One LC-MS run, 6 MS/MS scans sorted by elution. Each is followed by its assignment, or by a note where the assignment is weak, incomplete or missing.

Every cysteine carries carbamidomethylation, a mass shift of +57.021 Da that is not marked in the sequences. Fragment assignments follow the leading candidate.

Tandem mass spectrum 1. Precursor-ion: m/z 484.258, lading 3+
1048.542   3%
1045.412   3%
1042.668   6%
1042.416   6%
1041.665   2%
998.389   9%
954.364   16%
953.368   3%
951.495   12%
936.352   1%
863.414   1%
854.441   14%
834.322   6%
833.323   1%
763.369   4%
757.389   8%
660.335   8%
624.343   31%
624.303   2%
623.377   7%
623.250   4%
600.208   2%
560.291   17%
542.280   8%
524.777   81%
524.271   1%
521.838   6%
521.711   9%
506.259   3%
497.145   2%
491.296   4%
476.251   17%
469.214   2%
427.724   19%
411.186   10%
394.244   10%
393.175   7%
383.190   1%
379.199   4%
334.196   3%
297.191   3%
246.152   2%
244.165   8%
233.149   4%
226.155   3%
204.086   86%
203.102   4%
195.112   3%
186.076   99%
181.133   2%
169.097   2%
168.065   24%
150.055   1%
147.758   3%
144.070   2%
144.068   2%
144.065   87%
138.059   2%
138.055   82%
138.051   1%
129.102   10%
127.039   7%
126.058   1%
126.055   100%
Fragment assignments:
  244.165 y2 +PK
  660.335 y6
  757.389 y7 +P
  379.199 y7++
  854.441 y8 +P
  427.724 y8++
  951.495 y9 +P
  476.251 y9++
  1048.542 y10 +P
  524.777 y10++
  560.291 y11++ +A
  297.191 b3 +KAP
  394.244 b4 +P
  491.296 b5 +P
  246.152 b5++
  129.102 y1-H2O
  226.155 y2-H2O
  334.196 b7-H2O++
  542.280 b11-H2O++
  138.055 HexNAc fragment
  144.065 HexNAc fragment
  168.065 HexNAc-2H2O
  186.076 HexNAc-H2O
  204.086 HexNAc
  624.343 Y0++
  169.097 int(AP)
  195.112 int(PP)
  383.190 int(PPTS)
Best hit: KAPPPPPTSMPK plus O-linked sugar of composition HexNAc1 (+203.079 Da), site not determined (90%)
Observed mass: 1449.752 Da

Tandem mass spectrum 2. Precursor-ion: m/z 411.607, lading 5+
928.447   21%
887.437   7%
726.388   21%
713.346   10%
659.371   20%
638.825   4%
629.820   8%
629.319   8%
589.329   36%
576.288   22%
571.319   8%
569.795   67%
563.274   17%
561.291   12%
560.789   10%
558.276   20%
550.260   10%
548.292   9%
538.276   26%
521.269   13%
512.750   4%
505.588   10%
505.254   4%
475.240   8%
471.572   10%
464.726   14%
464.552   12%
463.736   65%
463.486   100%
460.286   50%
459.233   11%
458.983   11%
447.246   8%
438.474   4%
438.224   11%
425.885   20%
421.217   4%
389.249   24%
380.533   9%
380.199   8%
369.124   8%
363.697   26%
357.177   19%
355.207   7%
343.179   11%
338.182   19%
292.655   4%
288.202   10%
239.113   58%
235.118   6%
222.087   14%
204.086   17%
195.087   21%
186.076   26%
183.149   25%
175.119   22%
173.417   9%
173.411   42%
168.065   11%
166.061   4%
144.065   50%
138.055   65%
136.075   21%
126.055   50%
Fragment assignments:
  175.119 y1 +R
  288.202 y2 +L
  389.249 y3 +T
  460.286 y4 +A
  589.329 y5 +E
  726.388 y6 +H
  363.697 y6++
  928.447 y8 +SD
  464.726 y8++
  521.269 y9++ +I
  569.795 y10++ +P
  380.199 y10+++
  425.885 y11+++ +H
  471.572 y12+++ +H
  505.254 y13+++ +T
  538.276 y14+++ +V
  239.113 b2 +TH
  338.182 b3 +V
  576.288 b5 +TH
  713.346 b6 +H
  357.177 b6++
  563.274 b10++
  464.552 b12+++ +HE
  571.319 y5-H2O
  560.789 y10-H2O++
  629.319 y11-H2O++
  558.276 b5-H2O
  548.292 a5
  138.055 HexNAc fragment
  144.065 HexNAc fragment
  168.065 HexNAc-2H2O
  186.076 HexNAc-H2O
  204.086 HexNAc
  463.486 Y0++++
  235.118 int(HP)
  475.240 int(HVTH)
  550.260 int(PISDH)
  380.533 y10+++ 13C
  463.736 Y0++++ 13C
  561.291 y10-H2O++ 13C
  629.820 y11-H2O++ 13C
Best hit: THVTHHPISDHEATLR and O-linked sugar of composition HexNAc1 (+203.079 Da), position not fixed by the fragments (90%)
Observed mass: 2052.999 Da

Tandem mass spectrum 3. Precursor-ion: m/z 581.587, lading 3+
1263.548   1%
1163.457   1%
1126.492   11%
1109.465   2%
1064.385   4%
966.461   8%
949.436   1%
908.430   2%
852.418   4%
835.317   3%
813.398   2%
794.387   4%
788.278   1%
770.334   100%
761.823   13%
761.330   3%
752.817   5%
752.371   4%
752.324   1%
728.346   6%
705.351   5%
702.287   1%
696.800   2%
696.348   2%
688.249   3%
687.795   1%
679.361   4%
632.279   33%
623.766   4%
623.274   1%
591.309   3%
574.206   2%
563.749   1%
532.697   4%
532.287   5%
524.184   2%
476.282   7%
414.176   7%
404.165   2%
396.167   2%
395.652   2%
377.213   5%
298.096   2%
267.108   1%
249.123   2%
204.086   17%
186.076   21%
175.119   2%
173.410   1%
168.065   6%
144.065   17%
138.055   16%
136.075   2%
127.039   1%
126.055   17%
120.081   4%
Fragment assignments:
  175.119 y1 +R
  377.213 y3 +TT
  476.282 y4 +V
  591.309 y5 +D
  705.351 y6 +N
  852.418 y7 +F
  966.461 y8 +N
  1126.492 y9 +C
  563.749 y9++
  1263.548 y10 +H
  632.279 y10++
  696.800 y11++ +E
  414.176 b3 +FEH
  574.206 b4 +C
  688.249 b5 +N
  835.317 b6 +F
  1064.385 b8 +ND
  532.697 b8++
  1163.457 b9 +V
  949.436 y8-NH3
  1109.465 y9-NH3
  623.274 y10-H2O++
  623.766 y10-NH3++
  687.795 y11-H2O++
  396.167 b3-H2O
  524.184 b8-NH3++
  249.123 a2
  138.055 HexNAc fragment
  144.065 HexNAc fragment
  168.065 HexNAc-2H2O
  186.076 HexNAc-H2O
  204.086 HexNAc
  770.334 Y0++
  267.108 int(EH)
  298.096 int(HC)
  120.081 imm F
Best hit: FEHCNFNDVTTR + O-linked sugar of composition HexNAc1 (+203.079 Da) (site open) (90%)
Observed mass: 1741.739 Da

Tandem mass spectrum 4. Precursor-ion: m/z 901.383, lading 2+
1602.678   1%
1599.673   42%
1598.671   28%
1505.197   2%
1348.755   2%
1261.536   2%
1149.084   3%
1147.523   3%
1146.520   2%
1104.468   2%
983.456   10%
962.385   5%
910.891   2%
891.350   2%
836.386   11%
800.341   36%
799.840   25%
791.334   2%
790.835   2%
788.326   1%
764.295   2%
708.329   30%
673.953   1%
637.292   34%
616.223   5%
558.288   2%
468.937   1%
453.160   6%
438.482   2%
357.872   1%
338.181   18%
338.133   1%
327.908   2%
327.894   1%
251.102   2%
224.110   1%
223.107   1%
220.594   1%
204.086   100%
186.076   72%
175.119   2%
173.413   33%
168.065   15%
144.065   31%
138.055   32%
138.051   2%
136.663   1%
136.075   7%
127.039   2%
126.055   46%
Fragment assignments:
  175.119 y1 +R
  338.181 y2 +Y
  637.292 y5 +PSD
  708.329 y6 +A
  836.386 y7 +Q
  983.456 y8 +F
  1146.520 y9 +Y
  1261.536 y10 +D
  251.102 b2 +YS
  338.133 b3 +S
  453.160 b4 +D
  616.223 b5 +Y
  891.350 b7 +FQ
  962.385 b8 +A
  223.107 a2
  138.055 HexNAc fragment
  144.065 HexNAc fragment
  168.065 HexNAc-2H2O
  186.076 HexNAc-H2O
  204.086 HexNAc
  799.840 Y0++
  1598.671 Y0
  136.075 imm Y
  800.341 Y0++ 13C
  1147.523 y9 13C
  1599.673 Y0 13C
Best hit: YSSDYFQAPSDYR with O-linked sugar of composition HexNAc1 (+203.079 Da) (unlocalised) (90%)
Observed mass: 1800.751 Da

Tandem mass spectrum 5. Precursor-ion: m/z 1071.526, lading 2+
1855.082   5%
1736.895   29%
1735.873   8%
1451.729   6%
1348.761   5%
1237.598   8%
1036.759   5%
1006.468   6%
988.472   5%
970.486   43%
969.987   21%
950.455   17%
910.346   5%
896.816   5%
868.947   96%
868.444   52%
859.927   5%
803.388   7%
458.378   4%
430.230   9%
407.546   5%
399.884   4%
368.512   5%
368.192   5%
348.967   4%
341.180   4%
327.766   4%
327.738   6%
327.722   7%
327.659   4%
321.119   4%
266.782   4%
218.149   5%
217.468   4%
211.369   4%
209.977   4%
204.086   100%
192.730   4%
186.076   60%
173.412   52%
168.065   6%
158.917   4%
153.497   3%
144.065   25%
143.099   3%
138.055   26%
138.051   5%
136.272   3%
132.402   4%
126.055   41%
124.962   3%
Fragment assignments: none made
Best hit: no confident match
Observed mass: 2141.037 Da

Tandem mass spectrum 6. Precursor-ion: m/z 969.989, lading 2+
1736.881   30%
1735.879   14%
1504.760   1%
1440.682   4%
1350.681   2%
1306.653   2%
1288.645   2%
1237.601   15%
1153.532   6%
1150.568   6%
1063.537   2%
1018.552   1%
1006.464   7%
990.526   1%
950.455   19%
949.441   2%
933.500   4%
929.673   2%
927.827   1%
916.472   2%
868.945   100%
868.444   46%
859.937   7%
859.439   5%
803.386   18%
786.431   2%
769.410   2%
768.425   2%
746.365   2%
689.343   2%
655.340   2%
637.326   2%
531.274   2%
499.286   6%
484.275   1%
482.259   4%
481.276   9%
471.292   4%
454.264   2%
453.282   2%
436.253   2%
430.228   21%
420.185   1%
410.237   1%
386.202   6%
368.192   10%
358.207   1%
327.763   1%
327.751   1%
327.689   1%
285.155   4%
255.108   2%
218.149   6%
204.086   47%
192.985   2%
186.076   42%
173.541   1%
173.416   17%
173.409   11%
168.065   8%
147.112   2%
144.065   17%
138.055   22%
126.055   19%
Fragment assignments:
  147.112 y1 +K
  218.149 y2 +A
  430.228 y4 +PD
  531.274 y5 +T
  689.343 y7 +GT
  746.365 y8 +G
  803.386 y9 +G
  950.455 y10 +F
  1063.537 y11 +L
  1150.568 y12 +S
  1237.601 y13 +S
  1350.681 y14 +I
  285.155 b3 +LGN
  386.202 b4 +T
  499.286 b5 +I
  786.431 b8 +SSL
  933.500 b9 +F
  990.526 b10 +G
  1306.653 b14
  368.192 b4-H2O
  481.276 b5-H2O
  482.259 b5-NH3
  655.340 b7-H2O
  768.425 b8-H2O
  769.410 b8-NH3
  916.472 b9-NH3
  1288.645 b14-H2O
  358.207 a4
  471.292 a5
  138.055 HexNAc fragment
  144.065 HexNAc fragment
  168.065 HexNAc-2H2O
  186.076 HexNAc-H2O
  204.086 HexNAc
  868.444 Y0++
  1735.879 Y0
Best hit: LGNTISSLFGGGTTPDAK + O-linked sugar of composition HexNAc1 (+203.079 Da) (site open) (90%)
Observed mass: 1937.963 Da

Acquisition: The biological source of the sample is Homo sapiens. The proteins underwent trypsin digestion. Spectra were acquired by HCD fragmentation; the instrument was Orbitrap Fusion.